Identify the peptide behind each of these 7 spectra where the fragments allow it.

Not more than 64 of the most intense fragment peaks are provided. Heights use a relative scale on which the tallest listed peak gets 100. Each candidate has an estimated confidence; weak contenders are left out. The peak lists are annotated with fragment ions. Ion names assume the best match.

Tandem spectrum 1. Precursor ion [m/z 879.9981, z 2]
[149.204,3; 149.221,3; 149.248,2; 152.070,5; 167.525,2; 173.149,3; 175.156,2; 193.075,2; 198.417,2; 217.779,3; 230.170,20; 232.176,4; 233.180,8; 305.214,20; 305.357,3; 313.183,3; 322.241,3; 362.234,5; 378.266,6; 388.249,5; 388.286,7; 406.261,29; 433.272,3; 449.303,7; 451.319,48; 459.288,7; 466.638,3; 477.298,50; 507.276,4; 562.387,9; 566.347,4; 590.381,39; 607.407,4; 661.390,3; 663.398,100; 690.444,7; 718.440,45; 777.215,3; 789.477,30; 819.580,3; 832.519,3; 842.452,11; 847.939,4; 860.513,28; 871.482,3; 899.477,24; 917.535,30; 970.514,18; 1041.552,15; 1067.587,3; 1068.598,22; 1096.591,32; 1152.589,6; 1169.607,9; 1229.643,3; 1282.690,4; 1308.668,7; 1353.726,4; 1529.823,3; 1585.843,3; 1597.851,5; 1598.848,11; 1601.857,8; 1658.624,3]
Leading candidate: none found

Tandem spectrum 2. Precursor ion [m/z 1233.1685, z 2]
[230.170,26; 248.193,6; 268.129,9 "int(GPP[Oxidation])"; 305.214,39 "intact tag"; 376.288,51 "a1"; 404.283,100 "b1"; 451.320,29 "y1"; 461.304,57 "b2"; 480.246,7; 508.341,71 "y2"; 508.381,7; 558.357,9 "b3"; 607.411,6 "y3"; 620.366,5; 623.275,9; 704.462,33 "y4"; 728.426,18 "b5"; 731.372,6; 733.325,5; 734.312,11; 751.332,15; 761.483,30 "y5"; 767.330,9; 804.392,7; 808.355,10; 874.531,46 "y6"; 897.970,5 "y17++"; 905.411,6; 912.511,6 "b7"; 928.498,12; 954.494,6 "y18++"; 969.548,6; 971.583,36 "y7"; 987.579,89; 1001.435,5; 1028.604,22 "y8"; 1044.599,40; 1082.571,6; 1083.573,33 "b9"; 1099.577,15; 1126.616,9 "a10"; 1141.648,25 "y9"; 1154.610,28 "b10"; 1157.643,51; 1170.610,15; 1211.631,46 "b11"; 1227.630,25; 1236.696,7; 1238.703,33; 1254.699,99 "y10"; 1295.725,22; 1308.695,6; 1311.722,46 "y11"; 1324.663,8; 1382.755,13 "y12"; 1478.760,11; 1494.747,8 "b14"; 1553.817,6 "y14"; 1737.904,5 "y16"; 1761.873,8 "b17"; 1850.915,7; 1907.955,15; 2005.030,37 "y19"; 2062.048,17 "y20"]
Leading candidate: [TMTpro]-VGPP[Oxidation]GPSGNAGP[Oxidation]P[Oxidation]GPP[Oxidation]GPVGK[TMTpro]
Conf.: low
Alternatives: [TMTpro]-VGPP[Oxidation]GPSGNAGPP[Oxidation]GP[Oxidation]P[Oxidation]GPVGK[TMTpro] - very low
The fragments leave the site open.

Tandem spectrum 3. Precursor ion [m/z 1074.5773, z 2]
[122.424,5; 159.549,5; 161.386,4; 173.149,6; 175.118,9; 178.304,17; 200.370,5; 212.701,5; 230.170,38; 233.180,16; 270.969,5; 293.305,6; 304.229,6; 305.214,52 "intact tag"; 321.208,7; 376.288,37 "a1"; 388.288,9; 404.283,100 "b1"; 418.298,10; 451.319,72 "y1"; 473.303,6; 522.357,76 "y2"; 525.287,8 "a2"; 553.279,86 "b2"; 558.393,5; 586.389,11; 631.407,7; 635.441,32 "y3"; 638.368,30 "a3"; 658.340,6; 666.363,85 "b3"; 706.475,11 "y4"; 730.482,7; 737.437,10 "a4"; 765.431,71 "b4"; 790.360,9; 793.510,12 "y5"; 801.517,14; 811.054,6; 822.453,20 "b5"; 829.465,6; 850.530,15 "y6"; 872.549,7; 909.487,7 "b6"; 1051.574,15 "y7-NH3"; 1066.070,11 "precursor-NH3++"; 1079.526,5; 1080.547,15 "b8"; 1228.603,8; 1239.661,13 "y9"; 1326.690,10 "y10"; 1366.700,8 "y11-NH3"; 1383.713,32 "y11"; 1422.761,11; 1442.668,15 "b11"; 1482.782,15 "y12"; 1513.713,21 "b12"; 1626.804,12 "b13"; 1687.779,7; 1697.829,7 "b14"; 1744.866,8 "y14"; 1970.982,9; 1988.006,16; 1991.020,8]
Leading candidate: [+304.2071]-VC[+45.9877]IVGSGNW[+31.9898]GSAIAK[+304.2071]
Conf.: low

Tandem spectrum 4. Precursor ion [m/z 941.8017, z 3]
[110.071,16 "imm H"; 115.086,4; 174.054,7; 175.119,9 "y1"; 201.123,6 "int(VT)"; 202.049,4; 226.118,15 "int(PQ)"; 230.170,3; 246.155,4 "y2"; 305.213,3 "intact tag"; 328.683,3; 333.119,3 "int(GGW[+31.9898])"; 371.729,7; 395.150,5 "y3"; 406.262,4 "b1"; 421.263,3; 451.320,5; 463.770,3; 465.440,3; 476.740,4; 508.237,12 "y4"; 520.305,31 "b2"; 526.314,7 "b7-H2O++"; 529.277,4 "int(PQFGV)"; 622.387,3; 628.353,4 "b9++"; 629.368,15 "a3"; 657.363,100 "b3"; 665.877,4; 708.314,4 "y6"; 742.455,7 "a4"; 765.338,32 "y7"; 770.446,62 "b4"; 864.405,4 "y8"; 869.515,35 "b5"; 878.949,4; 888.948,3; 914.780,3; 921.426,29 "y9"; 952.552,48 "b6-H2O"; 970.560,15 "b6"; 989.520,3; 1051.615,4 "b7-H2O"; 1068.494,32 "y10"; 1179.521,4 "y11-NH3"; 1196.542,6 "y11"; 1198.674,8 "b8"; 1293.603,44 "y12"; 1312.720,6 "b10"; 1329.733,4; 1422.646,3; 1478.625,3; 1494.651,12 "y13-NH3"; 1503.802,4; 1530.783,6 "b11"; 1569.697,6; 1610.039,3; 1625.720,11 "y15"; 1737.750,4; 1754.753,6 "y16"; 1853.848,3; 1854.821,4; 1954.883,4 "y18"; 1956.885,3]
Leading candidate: [+304.2071]-TNHLVTVEGGW[+31.9898]PQFGVGAEIC[+45.9877]AR
Conf.: low

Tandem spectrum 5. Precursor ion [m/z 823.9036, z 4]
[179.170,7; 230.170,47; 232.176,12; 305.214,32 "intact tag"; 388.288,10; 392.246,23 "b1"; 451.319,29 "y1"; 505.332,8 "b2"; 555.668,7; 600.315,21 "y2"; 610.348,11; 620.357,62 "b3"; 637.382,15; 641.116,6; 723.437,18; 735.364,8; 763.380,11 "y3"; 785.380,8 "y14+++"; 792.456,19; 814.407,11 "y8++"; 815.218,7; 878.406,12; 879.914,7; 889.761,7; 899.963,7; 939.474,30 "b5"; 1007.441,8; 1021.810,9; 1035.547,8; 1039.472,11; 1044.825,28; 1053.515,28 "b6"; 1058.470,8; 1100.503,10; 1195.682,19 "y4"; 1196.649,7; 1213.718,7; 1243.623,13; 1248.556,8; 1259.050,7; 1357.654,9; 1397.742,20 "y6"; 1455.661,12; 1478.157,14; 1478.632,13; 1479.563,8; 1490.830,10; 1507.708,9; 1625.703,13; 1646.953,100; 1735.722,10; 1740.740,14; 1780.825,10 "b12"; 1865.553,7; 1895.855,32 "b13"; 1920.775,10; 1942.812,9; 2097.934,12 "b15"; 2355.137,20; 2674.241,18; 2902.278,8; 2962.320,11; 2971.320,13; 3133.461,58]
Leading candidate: [+304.2071]-SLDW[+3.9949]ENPTEREDDSDK[+304.2071]YC[+45.9877]K[+304.2071]
Conf.: low

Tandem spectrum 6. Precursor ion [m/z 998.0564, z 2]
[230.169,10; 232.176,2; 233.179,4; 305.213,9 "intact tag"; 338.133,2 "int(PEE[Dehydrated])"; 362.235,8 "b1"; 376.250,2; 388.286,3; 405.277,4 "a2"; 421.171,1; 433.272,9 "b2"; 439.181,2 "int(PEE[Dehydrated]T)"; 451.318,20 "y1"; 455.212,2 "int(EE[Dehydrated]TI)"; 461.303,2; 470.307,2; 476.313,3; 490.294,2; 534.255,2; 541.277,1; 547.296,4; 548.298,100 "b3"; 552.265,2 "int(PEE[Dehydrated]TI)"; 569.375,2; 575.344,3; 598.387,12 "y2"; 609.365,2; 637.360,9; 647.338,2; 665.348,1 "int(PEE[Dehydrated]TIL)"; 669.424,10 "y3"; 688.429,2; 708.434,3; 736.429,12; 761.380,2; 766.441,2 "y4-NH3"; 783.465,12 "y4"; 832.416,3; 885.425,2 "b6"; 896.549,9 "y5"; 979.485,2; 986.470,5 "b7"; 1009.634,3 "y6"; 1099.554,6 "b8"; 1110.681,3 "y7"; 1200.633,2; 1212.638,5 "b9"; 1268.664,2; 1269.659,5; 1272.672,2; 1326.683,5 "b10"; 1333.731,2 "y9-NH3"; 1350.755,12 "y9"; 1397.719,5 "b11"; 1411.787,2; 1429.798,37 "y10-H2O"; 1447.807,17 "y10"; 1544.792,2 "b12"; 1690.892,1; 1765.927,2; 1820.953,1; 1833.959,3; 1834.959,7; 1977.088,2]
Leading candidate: [TMTpro]-GADPEE[Dehydrated]TILNAFK[TMTpro]
Conf.: low
Alternatives: [TMTpro]-GADPE[Dehydrated]ETILNAFK[TMTpro] - low
The fragments leave the site open.

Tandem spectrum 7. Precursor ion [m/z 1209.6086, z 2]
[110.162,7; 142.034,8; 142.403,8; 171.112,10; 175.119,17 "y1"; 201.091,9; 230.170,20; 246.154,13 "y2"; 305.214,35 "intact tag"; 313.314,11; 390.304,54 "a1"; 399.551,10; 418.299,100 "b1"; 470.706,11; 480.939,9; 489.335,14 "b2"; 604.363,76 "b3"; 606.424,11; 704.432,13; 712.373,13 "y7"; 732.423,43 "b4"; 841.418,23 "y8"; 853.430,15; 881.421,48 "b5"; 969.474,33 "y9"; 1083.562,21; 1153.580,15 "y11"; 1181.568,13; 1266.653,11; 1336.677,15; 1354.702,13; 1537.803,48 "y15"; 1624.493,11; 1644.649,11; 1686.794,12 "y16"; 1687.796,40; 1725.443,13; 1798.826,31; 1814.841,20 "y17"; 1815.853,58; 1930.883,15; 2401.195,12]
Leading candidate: [+304.2071]-IADQC[+45.9877]PSSLAIQEN[-17.0265]ANALAR
Conf.: very low
Alternatives: [+304.2071]-IADQC[+45.9877]PSSLAIQENAN[-17.0265]ALAR - very low
The fragments leave the site open.

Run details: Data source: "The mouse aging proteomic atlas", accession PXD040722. Source species: Mus musculus. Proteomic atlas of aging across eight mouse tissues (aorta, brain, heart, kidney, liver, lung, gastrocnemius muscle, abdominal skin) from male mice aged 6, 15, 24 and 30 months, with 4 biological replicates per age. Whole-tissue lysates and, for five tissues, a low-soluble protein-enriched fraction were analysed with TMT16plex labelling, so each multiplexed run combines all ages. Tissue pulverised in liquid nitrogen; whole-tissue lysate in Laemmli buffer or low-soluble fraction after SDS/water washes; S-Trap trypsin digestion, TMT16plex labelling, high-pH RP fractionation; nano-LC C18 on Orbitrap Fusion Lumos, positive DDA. Proteins were cut into peptides with trypsin. Source instrument: Orbitrap Fusion Lumos.